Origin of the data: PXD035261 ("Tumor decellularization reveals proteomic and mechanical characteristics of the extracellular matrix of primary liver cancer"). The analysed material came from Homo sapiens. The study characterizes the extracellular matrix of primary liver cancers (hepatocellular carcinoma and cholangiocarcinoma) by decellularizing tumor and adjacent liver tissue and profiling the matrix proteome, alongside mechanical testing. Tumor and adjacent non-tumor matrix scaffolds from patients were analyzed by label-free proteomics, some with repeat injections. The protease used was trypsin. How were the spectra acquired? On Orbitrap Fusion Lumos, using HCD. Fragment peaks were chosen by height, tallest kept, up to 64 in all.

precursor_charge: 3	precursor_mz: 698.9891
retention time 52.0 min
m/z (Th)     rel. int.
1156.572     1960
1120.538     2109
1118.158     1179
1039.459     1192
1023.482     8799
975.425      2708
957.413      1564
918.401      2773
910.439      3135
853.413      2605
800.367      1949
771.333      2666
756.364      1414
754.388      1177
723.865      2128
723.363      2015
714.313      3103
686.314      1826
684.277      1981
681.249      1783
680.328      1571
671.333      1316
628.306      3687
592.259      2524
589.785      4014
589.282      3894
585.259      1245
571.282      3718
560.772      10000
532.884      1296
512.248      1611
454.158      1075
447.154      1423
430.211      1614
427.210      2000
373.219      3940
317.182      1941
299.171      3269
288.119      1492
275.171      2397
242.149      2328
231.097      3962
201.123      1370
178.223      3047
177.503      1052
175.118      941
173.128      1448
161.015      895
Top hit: GFP(+15.99)GEM(+15.99)GPIGPP(+15.99)GPQGPP(+15.99)GER (0.25); or GFP(+15.99)GEMGP(+15.99)IGPP(+15.99)GPQGPP(+15.99)GER (0.10)
Peaks accounted for for the first candidate:
- y(1), 175.118
- y(8)^2+, 427.210
- internal P(+15.99)GEM(+15.99), 447.154
- y(10)^2+, 512.248
- y(11)^2+, 560.772
- y(5), 571.282
- y(12)^2+, 589.282
- y(12)^2+ isotope, 589.785
- y(6), 628.306
- y(7), 756.364
- y(8), 853.413
- y(9), 910.439
- b(9), 918.401
- b(10)-18, 957.413
- b(10), 975.425
- y(10), 1023.482
- y(11), 1120.538